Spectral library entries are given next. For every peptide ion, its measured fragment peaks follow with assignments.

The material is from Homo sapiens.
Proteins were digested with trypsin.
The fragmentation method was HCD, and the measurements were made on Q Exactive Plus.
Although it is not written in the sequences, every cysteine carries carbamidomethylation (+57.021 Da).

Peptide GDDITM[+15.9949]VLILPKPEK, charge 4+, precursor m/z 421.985
120.080	44
127.049	85
129.101	41 [y1-H2O]
130.085	17 [y1-NH3]
132.101	11
136.075	14
141.101	7
145.060	21 [a2]
147.112	30 [y1]
155.116	8
166.085	9
173.054	33 [b2]
173.127	10
175.118	17
183.111	8
183.148	16
185.091	20
185.163	25
187.106	8 [y3²⁺]
187.143	27
197.128	11
199.179	51
201.122	78
211.143	13
211.177	9
213.158	29
214.051	10
215.137	63
219.114	14
226.153	42
227.101	17
227.138	14
227.174	27
228.114	9
229.116	17
231.112	8
247.108	8
249.089	23
288.080	18 [b3]
299.679	19 [y5²⁺]
308.193	9
326.241	8 [internal VLI]
330.182	9
339.238	7 [internal LPK]
348.156	16 [internal TM[+15.9949]V]
355.196	14 [y3-H2O]
356.223	9 [y6²⁺]
360.195	10 [internal M[+15.9949]VL]
371.117	8
373.206	96 [y3]
399.201	14
461.240	11 [internal ITM[+15.9949]V]
470.235	25
488.246	9
501.300	12 [y4]
502.292	13
559.283	9
598.351	100 [y5]
615.381	9
629.393	16
711.433	43 [y6]
824.516	25 [y7]
937.599	14 [y8]
1036.666	13 [y9]
Certainty: 99%